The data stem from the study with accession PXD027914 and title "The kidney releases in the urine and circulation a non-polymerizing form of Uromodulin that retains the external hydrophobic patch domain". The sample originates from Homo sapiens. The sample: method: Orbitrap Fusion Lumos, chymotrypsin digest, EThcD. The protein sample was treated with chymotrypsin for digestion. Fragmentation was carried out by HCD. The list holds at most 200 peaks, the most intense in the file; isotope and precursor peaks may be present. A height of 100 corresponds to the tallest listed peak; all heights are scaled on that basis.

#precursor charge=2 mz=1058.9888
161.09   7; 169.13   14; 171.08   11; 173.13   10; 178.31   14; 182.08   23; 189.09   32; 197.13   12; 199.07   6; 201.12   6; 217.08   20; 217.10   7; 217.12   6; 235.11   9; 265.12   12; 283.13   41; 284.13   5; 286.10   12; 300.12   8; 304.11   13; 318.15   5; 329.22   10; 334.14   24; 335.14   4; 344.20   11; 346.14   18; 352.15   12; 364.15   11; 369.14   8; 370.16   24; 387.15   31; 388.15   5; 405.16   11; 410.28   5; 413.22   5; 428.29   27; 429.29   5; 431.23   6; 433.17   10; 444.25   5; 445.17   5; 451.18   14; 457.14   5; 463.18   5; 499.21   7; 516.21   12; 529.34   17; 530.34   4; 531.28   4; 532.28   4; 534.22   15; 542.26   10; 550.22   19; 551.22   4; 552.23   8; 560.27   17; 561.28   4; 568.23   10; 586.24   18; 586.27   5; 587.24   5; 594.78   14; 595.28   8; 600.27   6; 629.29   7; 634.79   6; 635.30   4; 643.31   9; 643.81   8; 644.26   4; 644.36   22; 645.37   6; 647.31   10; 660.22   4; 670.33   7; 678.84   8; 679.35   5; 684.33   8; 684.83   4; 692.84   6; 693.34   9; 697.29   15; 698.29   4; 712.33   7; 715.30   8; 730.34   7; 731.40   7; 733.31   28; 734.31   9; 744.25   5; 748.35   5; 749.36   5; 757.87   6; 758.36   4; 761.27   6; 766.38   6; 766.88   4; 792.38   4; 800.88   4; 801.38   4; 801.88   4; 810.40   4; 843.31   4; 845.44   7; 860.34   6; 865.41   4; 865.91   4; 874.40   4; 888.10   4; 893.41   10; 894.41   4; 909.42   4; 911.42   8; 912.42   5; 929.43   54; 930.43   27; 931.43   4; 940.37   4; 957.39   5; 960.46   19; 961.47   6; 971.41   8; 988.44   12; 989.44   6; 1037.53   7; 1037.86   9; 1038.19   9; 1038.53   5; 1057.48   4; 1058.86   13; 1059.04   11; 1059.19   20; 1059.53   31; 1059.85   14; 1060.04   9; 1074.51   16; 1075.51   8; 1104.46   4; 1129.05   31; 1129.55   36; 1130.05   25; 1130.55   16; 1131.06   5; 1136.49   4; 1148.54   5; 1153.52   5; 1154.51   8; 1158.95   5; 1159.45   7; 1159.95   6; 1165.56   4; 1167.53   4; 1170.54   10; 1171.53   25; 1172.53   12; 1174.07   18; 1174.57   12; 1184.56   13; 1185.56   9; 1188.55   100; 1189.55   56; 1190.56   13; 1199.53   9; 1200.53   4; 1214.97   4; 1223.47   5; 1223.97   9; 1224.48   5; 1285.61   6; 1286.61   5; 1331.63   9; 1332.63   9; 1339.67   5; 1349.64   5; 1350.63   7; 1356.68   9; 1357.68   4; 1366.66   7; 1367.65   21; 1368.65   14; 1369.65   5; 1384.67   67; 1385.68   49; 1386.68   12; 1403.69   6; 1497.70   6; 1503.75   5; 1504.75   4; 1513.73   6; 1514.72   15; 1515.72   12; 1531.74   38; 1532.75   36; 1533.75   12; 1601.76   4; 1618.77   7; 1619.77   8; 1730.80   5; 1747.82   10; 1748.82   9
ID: SIKVTDSNDNNPVFSESTY, probability 99%
Modifications: none
Formula: C90H137N23O36
Mass error: +1.6 ppm
Intensity explained: 64%
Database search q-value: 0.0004
Source protein: Protocadherin-19 (PCDH19, Q8TAB3)
Position in protein: 225-243
Taxon: Homo sapiens
Observed mass: 2115.963 Da
Interpreted peaks: 182.08 = y1, 283.13 = y2, 370.16 = y3, 499.21 = y4, 586.24 = y5, 733.31 = y6, 929.43 = y8, 201.12 = b2, 329.22 = b3, 428.29 = b4, 529.34 = b5, 644.36 = b6, 731.40 = b7, 845.44 = b8, 960.46 = b9, 1074.51 = b10, 1188.55 = b11, 594.78 = b11 2+, 1285.61 = b12, 643.31 = b12 2+, 1384.67 = b13, 692.84 = b13 2+, 1531.74 = b14, 766.38 = b14 2+, 1618.77 = b15, 1747.82 = b16, 265.12 = y2-H2O, 352.15 = y3-H2O, 568.23 = y5-H2O, 715.30 = y6-H2O, 911.42 = y8-H2O, 410.28 = b4-H2O, 1170.54 = b11-H2O, 1171.53 = b11-NH3, 586.27 = b11-NH3 2+, 634.79 = b12-NH3 2+, 1366.66 = b13-H2O, 1367.65 = b13-NH3, 684.33 = b13-NH3 2+, 1513.73 = b14-H2O, 1514.72 = b14-NH3, 757.87 = b14-NH3 2+, 1601.76 = b15-NH3, 800.88 = b15-H2O 2+, 1730.80 = b16-NH3, 865.41 = b16-H2O 2+, 909.42 = b17-NH3 2+, 173.13 = a2, 1356.68 = a13, 1503.75 = a14, 161.09 = internal ST-CO, 169.13 = internal PV-CO, 171.08 = internal ST-H2O, 189.09 = internal ST, 197.13 = internal PV, 199.07 = internal TD-H2O, 217.08 = internal TD, 217.10 = internal FS-H2O, 235.11 = internal FS, 286.10 = internal TDS-H2O, 304.11 = internal TDS, 344.20 = internal PVF, 346.14 = internal FSE-H2O, 364.15 = internal FSE, 405.16 = internal SEST, 431.23 = internal PVFS, 444.25 = internal KVTD, 451.18 = internal FSES, 560.27 = internal PVFSE, 647.31 = internal PVFSES, 284.13 = y2 M+1, 429.29 = b4 M+1, 530.34 = b5 M+1, 561.28 = internal PVFSE M+1, 587.24 = y5 M+1, 595.28 = b11 2+ M+1, 635.30 = b12-NH3 2+ M+1, 643.81 = b12 2+ M+1, 645.37 = b6 M+1, 684.83 = b13-NH3 2+ M+1, 693.34 = b13 2+ M+1, 734.31 = y6 M+1, 758.36 = b14-NH3 2+ M+1, 766.88 = b14 2+ M+1, 801.38 = b15-H2O 2+ M+1, 801.88 = b15-H2O 2+ M+2, 865.91 = b16-H2O 2+ M+1, 912.42 = y8-H2O M+1, 930.43 = y8 M+1, 931.43 = y8 M+2, 961.47 = b9 M+1, 1075.51 = b10 M+1, 1172.53 = b11-NH3 M+1, 1189.55 = b11 M+1, 1190.56 = b11 M+2, 1286.61 = b12 M+1, 1357.68 = a13 M+1, 1368.65 = b13-NH3 M+1, 1369.65 = b13-NH3 M+2, 1385.68 = b13 M+1, 1386.68 = b13 M+2, 1504.75 = a14 M+1, 1515.72 = b14-NH3 M+1, 1532.75 = b14 M+1, 1533.75 = b14 M+2, 1619.77 = b15 M+1, 1748.82 = b16 M+1